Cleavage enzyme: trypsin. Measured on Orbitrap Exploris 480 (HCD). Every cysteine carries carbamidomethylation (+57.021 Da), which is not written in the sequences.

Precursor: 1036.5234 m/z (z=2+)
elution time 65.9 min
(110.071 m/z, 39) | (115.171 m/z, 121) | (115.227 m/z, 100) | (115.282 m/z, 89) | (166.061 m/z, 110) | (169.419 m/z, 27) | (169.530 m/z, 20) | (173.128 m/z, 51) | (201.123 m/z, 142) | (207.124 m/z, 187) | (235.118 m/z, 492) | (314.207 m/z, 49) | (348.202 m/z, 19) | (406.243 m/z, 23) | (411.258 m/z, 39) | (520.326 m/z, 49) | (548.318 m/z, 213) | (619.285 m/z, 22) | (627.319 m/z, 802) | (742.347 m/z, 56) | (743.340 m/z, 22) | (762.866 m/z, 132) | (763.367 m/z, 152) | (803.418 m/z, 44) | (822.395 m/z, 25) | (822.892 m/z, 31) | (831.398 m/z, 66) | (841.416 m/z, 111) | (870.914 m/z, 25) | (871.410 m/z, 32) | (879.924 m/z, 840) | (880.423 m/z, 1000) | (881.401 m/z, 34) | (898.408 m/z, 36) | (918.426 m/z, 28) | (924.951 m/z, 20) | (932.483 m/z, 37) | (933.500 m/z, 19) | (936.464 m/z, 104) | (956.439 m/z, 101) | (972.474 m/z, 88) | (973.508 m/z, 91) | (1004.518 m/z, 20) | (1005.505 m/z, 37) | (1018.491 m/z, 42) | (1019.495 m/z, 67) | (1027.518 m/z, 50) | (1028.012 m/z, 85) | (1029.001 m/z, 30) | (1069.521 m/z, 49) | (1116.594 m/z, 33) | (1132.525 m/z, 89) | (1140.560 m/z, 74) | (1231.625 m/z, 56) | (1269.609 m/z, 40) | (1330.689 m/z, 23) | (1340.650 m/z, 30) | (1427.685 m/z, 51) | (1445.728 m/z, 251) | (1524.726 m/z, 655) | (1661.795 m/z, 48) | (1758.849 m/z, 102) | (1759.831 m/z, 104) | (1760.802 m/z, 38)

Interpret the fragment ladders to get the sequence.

Precursor: m/z 1036.5234; charge: 2+; neutral mass: 2071.032 Da.

Beginning at water plus a proton (19.018), read the y ions from the C-terminus:
y(n) 627.319: +608.301 = a stretch of undetermined residues
y(n) 742.347: +115.028 = D
y(n) 841.416: +99.069 = V
y(n) 956.439: +115.023 = D
y(n) 1069.521: +113.082 = L/I
y(n) 1140.560: +71.039 = A
y(n) 1269.609: +129.049 = E
y(n) 1340.650: +71.041 = A
y(n) 1427.685: +87.035 = S
y(n) 1524.726: +97.041 = P
y(n) 1661.795: +137.069 = H
y(n) 1758.849: +97.054 = P
From: last y ion; to: whole peptide (MH+); difference: 313.19 = a stretch of undetermined residues

b series (read from the N-terminus; start 1.007, a proton):
b2 201.123: +200.116 = possibly L/I + S, or T + V (order not shown)
b3 314.207: +113.084 = L/I
b4 411.258: +97.051 = P
b5 548.318: +137.060 = H
b(n) 932.483: +384.165 = a stretch of undetermined residues
b(n) 1116.594: +184.111 = possibly A + L/I (order not shown)
b(n) 1231.625: +115.031 = D
b(n) 1330.689: +99.064 = V
b(n) 1445.728: +115.039 = D
Between the last b ion and the whole peptide (MH+ - H2O): 608.30 = a stretch of undetermined residues

Putting the steps together: <200.116>LPHPSAEALDVD<608.301>. This is not a full sequence. Any L could be I.

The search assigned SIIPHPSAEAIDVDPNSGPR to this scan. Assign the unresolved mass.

200.116 = SI (calculated 200.116)
608.301 = PNSGPR (calculated 608.303)
Peptide mass: 2071.033 Da (calculated).

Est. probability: 99%
Peak identities: 110.071 [imm(H)]; 173.128 [a(2)]; 201.123 [b(2)]; 207.124 [int PH-CO]; 235.118 [int PH]; 314.207 [b(3)]; 348.202 [int IPH]; 411.258 [b(4)]; 520.326 [a(5)]; 548.318 [b(5)]; 619.285 [int PHPSAE]; 627.319 [y(6)]; 742.347 [y(7)]; 762.866 [y(15)++]; 763.367 [y(15)++ isotope]; 822.395 [y(16)-H2O++]; 822.892 [y(16)-NH3++]; 831.398 [y(16)++]; 841.416 [y(8)]; 870.914 [y(17)-H2O++]; 871.410 [y(17)-NH3++]; 879.924 [y(17)++]; 880.423 [y(17)++ isotope]; 932.483 [b(9)]; 936.464 [y(18)++]; 956.439 [y(9)]; 1027.518 [precursor-H2O++]; 1028.012 [precursor-NH3++]; 1069.521 [y(10)]; 1116.594 [b(11)]; 1140.560 [y(11)]; 1231.625 [b(12)]; 1269.609 [y(12)]; 1330.689 [b(13)]; 1340.650 [y(13)]; 1427.685 [y(14)]; 1445.728 [b(14)]; 1524.726 [y(15)]; 1661.795 [y(16)]; 1758.849 [y(17)]